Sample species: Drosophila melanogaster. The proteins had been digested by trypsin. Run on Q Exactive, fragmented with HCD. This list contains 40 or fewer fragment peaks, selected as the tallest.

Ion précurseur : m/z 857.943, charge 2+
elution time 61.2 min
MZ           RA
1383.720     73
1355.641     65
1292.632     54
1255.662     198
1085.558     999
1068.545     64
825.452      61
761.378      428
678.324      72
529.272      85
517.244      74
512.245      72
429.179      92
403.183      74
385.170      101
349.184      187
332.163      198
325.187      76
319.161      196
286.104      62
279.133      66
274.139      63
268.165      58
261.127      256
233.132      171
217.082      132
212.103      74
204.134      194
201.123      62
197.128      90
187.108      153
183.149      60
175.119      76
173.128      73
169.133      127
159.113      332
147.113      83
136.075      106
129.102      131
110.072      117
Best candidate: M[Oxidation]LAQGLPNIPVTDSSR (99%)
Modifications: oxidation on M1
Chemical formula: C72H123N21O25S
Theoretical neutral mass: 1713.8720 Da
Bond coverage: 8 of 15
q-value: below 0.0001
Protein's organism: Drosophila melanogaster
Order not shown by the fragments: M1-L2, P7-I9, P10-D13
Peak identities: internal VT-28 at 173.128 | y1 at 175.119 | b2-64 at 197.128 | internal VT at 201.123 | internal PN at 212.103 | internal TD at 217.082 | a2 at 233.132 | b2 at 261.127 | b3-64 at 268.165 | internal LPN at 325.187 | b3 at 332.163 | y3 at 349.184 | internal VTDS at 403.183 | b5 at 517.244 | y7 at 761.378 | y10 at 1085.558 | y12 at 1255.662 | y13 at 1383.720